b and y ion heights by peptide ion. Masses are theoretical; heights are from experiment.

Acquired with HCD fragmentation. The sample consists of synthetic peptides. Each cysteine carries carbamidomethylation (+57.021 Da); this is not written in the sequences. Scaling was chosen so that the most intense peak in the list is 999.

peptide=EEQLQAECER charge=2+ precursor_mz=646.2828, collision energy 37
175.119|260 = y1
259.092|100 = b2
304.162|80 = y2
387.151|190 = b3
464.192|350 = y3
500.235|40 = b4
593.235|330 = y4
664.272|999 = y5
792.331|779 = y6
905.415|509 = y7
1033.473|160 = y8

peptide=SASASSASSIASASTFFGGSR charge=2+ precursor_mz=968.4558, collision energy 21
159.076|30 = b2
175.119|50 = y1
317.146|50 = b4
319.172|70 = y3
376.194|240 = y4
404.178|120 = b5
491.210|50 = b6
523.262|210 = y5
562.247|140 = b7
649.279|100 = b8
670.331|160 = y6
736.311|100 = b9
771.378|190 = y7
810.387|50 = y17^2+
845.905|140 = y18^2+
849.395|230 = b10
858.410|450 = y8
889.421|230 = y19^2+
920.432|180 = b11
929.448|270 = y9
1007.464|110 = b12
1016.480|669 = y10
1078.501|90 = b13
1087.517|999 = y11
1200.601|270 = y12
1287.633|320 = y13
1374.665|430 = y14
1445.702|240 = y15
1532.734|220 = y16
1560.718|50 = b17
1619.766|70 = y17

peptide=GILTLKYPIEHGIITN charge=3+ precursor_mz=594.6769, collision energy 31
133.061|999 = y1
171.113|170 = b2
234.108|320 = y2
284.197|110 = b3
347.193|20 = y3
385.245|130 = b4
498.329|40 = b5
626.424|10 = b6
633.366|250 = b11^2+
642.851|10 = y11^2+
654.357|10 = y6
661.877|629 = b12^2+
718.419|380 = b13^2+
749.917|30 = y13^2+
774.961|140 = b14^2+
783.400|20 = y7
789.487|80 = b7
806.459|50 = y14^2+
825.485|30 = b15^2+
993.536|40 = y9
999.624|10 = b9
1128.666|40 = b10
1156.600|20 = y10
1265.725|30 = b11

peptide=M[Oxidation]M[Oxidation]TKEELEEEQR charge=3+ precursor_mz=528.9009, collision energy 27
175.119|105 = y1
281.135|53 = y4^2+
295.078|123 = b2
303.178|280 = y2
327.135|35 = b5^2+
345.656|70 = y5^2+
391.657|193 = b6^2+
396.126|35 = b3
402.198|158 = y6^2+
432.220|368 = y3
448.199|315 = b7^2+
466.720|35 = y7^2+
512.720|245 = b8^2+
524.221|35 = b4
561.263|999 = y4
577.241|105 = b9^2+
595.288|70 = y9^2+
641.763|35 = b10^2+
645.812|368 = y10^2+
653.263|53 = b5
690.305|929 = y5
719.330|123 = y11^2+
782.306|263 = b6
803.389|175 = y6
895.390|105 = b7
932.432|35 = y7
1024.433|35 = b8
1061.475|35 = y8

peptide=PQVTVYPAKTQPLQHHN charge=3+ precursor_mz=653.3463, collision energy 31
133.061|100 = y1
226.119|999 = b2
270.120|250 = y2
325.187|350 = b3
373.191|50 = y6^2+
407.179|130 = y3
426.235|90 = b4
487.744|30 = y8^2+
525.303|90 = b5
535.237|40 = y4
543.303|40 = b10^2+
551.791|70 = y9^2+
587.310|20 = y10^2+
607.332|20 = b11^2+
635.836|370 = y11^2+
688.366|90 = b6
717.368|280 = y12^2+
745.374|380 = y6
766.902|60 = y13^2+
817.426|270 = y14^2+
844.960|20 = b15^2+
866.960|330 = y15^2+
873.433|20 = y7
930.989|50 = y16^2+
974.480|120 = y8
1102.575|30 = y9
1173.612|20 = y10
1270.665|100 = y11
1433.728|10 = y12

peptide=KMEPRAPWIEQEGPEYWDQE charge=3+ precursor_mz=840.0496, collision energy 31
148.060|531 = y1
260.143|42 = b2
276.119|468 = y2
389.185|219 = b3
391.146|270 = y3
498.758|114 = b8^2+
555.300|187 = b9^2+
577.225|219 = y4
619.821|187 = b10^2+
642.339|31 = b5
683.850|229 = b11^2+
713.376|104 = b6
740.289|42 = y5
776.882|343 = b13^2+
810.429|52 = b7
889.930|999 = b15^2+
971.462|822 = b16^2+
996.508|114 = b8
1064.501|260 = b17^2+
1109.592|187 = b9
1122.015|302 = b18^2+
1238.635|219 = b10
1366.694|114 = b11
1495.736|94 = b12
1552.758|104 = b13

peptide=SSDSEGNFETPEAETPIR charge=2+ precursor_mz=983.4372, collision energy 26
175.119|40 = y1
290.098|30 = b3
377.130|30 = b4
385.256|180 = y3
486.303|180 = y4
506.173|60 = b5
563.194|30 = b6
615.346|70 = y5
677.237|70 = b7
686.383|110 = y6
815.426|20 = y7
824.306|130 = b8
838.892|40 = y15^2+
896.405|20 = y16^2+
912.479|999 = y8
953.348|110 = b9
1013.526|480 = y9
1054.396|190 = b10
1142.569|350 = y10
1280.491|20 = b12
1289.637|190 = y11
1351.528|10 = b13
1403.680|50 = y12
1460.702|140 = y13
1480.571|20 = b14
1581.619|10 = b15
1589.744|10 = y14

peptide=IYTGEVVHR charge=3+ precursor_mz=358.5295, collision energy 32
156.593|30 = y2^2+
175.119|999 = y1
206.127|30 = y3^2+
255.661|50 = y4^2+
312.178|320 = y2
320.182|20 = y5^2+
348.693|70 = y6^2+
411.246|440 = y3
510.315|430 = y4
639.357|190 = y5
696.379|639 = y6
797.426|270 = y7

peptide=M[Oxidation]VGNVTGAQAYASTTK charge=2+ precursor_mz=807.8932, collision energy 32
147.113|50 = y1
247.111|509 = b2
248.160|120 = y2
304.133|210 = b3
349.208|130 = y3
418.175|310 = b4
436.240|320 = y4
507.277|340 = y5
517.244|300 = b5
618.292|40 = b6
670.341|330 = y6
675.313|20 = b7
741.378|300 = y7
746.350|30 = b8
869.436|190 = y8
940.473|160 = y9
945.446|20 = b10
997.495|649 = y10
1098.543|999 = y11
1108.509|30 = b11
1197.611|220 = y12
1311.654|120 = y13
1368.675|390 = y14
1467.744|40 = y15

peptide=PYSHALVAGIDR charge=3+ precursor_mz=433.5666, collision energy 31
175.119|310 = y1
243.111|310 = b4^2+
261.123|20 = b2
266.148|10 = y5^2+
278.629|430 = b5^2+
290.146|70 = y2
335.171|250 = b6^2+
348.155|30 = b3
384.706|30 = b7^2+
403.230|60 = y3
460.251|549 = y4
476.272|80 = y9^2+
485.214|250 = b4
519.788|30 = y10^2+
531.289|999 = y5
556.251|480 = b5
601.320|30 = y11^2+
630.357|460 = y6
669.336|150 = b6
743.441|120 = y7
768.404|20 = b7
814.478|80 = y8

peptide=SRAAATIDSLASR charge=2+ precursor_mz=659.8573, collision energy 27
175.119|120 = y1
244.140|140 = b2
437.225|30 = b9^2+
533.304|999 = y5
648.331|40 = y6
671.383|30 = b7
761.415|40 = y7
786.410|939 = b8
862.463|120 = y8
873.442|50 = b9
933.500|80 = y9
986.527|50 = b10
1004.537|120 = y10
1057.564|60 = b11
1075.574|280 = y11
1144.596|60 = b12